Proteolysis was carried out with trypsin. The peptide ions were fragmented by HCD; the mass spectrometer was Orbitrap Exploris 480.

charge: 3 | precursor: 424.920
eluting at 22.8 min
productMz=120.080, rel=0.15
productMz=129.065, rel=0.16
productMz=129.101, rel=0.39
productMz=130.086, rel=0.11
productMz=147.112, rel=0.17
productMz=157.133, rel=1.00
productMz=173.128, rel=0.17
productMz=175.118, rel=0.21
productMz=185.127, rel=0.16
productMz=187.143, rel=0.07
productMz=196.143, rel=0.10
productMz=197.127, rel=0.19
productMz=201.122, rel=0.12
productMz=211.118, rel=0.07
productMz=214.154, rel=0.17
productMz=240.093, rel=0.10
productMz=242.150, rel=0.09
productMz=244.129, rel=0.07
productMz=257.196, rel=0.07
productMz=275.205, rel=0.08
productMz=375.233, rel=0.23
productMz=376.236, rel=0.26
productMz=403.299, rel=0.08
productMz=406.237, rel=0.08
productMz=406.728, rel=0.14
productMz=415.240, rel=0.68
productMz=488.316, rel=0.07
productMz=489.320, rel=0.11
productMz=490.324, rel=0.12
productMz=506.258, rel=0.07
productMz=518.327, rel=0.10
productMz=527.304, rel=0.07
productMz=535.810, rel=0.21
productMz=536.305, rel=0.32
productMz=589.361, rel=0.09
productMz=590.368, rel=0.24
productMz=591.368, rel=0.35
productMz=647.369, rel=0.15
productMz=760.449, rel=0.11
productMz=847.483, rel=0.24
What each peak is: 157.13 -> a2; 415.24 -> y7-H2O(2+); 129.10 -> y1-H2O; 536.31 -> y9-NH3(2+); 847.48 -> y7; 535.81 -> y9-H2O(2+); 173.13 -> int(LS-CO); 214.15 -> int(IQ-CO); 147.11 -> y1; 185.13 -> b2; 647.37 -> y5; 201.12 -> int(LS); 760.45 -> y6; 130.09 -> y1-NH3; 518.33 -> y4; 242.15 -> int(IQ); 403.30 -> y3; 275.21 -> y2; 244.13 -> int(DK); 257.20 -> y2-H2O
Candidate peptides:
#1 AIQLSLEDKKK	99%
Theoretical neutral mass: 1271.7449 Da
Share of listed intensity explained: 61%
Order not shown by the fragments: A1-I2, Q3-L4